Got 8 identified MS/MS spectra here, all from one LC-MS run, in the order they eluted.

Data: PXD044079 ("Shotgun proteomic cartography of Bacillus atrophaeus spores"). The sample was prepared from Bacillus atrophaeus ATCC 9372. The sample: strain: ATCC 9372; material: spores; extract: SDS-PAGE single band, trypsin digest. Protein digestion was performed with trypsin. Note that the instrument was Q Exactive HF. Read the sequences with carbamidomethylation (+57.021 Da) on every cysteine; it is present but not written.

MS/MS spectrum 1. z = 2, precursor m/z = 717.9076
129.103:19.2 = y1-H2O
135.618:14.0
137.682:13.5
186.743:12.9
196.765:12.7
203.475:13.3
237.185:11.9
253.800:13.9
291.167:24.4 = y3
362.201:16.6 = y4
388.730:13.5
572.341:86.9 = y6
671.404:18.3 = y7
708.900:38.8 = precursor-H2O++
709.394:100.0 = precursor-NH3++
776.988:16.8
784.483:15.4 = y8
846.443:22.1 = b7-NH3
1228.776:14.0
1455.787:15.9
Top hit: QKQEHLVPLASGK
Confidence: strong, 90%
Precursor error: +1.1 ppm; Intensity explained: 69%; Measured neutral mass: 1433.801 Da

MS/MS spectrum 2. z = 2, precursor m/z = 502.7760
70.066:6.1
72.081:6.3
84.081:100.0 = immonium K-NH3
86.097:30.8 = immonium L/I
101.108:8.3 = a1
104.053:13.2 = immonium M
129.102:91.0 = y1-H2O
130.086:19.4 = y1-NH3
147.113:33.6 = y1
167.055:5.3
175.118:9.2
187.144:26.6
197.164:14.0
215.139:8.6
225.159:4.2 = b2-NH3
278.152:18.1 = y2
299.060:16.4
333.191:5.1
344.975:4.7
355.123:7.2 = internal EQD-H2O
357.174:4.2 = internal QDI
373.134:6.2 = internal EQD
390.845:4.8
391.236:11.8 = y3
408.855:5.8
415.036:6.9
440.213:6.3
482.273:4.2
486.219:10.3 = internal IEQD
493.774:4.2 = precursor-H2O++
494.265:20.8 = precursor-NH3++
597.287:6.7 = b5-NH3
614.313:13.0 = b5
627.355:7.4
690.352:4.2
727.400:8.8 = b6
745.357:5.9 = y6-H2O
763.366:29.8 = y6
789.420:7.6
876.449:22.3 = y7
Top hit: KIEQDIMK
Confidence: very strong, 99%
Precursor error: +0.2 ppm; Intensity explained: 76%; Measured neutral mass: 1003.537 Da

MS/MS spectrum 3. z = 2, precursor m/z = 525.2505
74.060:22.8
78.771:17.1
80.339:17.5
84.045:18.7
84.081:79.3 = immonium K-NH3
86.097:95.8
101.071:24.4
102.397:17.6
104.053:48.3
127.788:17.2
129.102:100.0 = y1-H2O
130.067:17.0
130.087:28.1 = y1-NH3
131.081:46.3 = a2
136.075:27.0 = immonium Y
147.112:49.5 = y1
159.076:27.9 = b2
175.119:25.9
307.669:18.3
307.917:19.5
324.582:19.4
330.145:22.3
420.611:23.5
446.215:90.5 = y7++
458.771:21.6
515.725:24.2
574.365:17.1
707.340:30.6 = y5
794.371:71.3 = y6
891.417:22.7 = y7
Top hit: ASPSYYYAK
Confidence: very strong, 99%
Precursor error: -0.1 ppm; Intensity explained: 54%; Measured neutral mass: 1048.486 Da

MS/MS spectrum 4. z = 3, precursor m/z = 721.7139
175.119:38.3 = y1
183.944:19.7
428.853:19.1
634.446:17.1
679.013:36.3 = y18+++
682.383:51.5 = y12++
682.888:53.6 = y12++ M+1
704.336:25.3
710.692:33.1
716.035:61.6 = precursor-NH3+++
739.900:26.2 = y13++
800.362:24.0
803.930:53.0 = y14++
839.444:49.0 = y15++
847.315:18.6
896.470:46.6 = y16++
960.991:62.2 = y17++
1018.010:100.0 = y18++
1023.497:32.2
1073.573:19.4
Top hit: KNENAQDAHEAIRPTSILR
Confidence: strong, 90%
Precursor error: +0.3 ppm; Intensity explained: 74%; Measured neutral mass: 2162.120 Da

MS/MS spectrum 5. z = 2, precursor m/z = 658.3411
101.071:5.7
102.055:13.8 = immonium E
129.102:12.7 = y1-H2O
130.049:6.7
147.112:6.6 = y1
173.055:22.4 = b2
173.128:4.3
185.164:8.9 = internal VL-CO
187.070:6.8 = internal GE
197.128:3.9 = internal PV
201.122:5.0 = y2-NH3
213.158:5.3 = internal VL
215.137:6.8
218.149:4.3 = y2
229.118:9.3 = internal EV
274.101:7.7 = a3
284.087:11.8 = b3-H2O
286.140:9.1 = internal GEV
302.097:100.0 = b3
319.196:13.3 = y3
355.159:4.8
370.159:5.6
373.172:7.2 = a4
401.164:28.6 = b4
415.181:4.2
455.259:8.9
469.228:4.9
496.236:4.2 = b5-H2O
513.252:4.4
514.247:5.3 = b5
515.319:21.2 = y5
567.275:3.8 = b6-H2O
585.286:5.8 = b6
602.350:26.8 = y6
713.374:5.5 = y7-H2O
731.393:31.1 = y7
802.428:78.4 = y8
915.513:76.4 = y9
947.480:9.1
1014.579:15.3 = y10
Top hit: DGEVLAESPVTAK
Confidence: very strong, 99%
Precursor error: +0.7 ppm; Intensity explained: 89%; Measured neutral mass: 1314.668 Da

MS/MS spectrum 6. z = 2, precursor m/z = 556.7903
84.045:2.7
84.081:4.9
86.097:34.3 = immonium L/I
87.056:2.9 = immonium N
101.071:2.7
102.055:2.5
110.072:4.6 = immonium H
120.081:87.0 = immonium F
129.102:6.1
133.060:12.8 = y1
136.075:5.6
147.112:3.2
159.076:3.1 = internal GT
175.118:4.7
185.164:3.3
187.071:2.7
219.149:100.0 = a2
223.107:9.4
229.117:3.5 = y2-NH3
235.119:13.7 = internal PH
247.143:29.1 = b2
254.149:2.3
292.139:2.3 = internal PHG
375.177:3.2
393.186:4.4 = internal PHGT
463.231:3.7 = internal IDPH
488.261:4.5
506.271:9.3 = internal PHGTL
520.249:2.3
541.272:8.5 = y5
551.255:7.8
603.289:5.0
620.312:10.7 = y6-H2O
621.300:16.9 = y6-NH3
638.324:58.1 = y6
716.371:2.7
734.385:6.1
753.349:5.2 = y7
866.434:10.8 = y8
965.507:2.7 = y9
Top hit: FVIDPHGTLN
Confidence: very strong, 99%
Precursor error: -0.1 ppm; Intensity explained: 84%; Measured neutral mass: 1111.566 Da

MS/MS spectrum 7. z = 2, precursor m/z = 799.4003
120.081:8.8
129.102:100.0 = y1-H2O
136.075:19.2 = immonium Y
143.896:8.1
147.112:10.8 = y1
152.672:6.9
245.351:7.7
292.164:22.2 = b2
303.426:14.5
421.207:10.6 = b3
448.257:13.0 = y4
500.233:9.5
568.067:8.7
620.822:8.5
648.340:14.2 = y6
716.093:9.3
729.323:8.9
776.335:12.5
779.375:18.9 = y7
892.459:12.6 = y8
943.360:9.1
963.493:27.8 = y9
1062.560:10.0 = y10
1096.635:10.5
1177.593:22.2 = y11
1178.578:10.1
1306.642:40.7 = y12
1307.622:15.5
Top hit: YKEDVALMAEMGLK
Confidence: very strong, 99%
Precursor error: -1.9 ppm; Intensity explained: 68%; Measured neutral mass: 1596.786 Da

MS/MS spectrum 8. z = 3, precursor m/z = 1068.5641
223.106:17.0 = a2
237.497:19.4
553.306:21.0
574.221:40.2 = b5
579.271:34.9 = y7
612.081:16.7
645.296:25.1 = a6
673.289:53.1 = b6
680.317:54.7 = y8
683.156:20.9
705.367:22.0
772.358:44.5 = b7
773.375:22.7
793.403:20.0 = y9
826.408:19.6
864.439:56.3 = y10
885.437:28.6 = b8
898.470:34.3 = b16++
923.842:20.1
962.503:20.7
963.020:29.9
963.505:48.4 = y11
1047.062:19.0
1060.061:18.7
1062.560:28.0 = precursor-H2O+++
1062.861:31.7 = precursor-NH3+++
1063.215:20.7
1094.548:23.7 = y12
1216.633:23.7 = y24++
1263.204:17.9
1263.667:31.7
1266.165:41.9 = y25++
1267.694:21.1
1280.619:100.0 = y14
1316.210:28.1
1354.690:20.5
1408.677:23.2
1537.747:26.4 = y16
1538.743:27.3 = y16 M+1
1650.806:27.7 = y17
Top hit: SYGEHVVLDKVNIVIEKGEMVAITGSSGSGK
Confidence: strong, 90%
Precursor error: +5.0 ppm; Intensity explained: 66%; Measured neutral mass: 3202.670 Da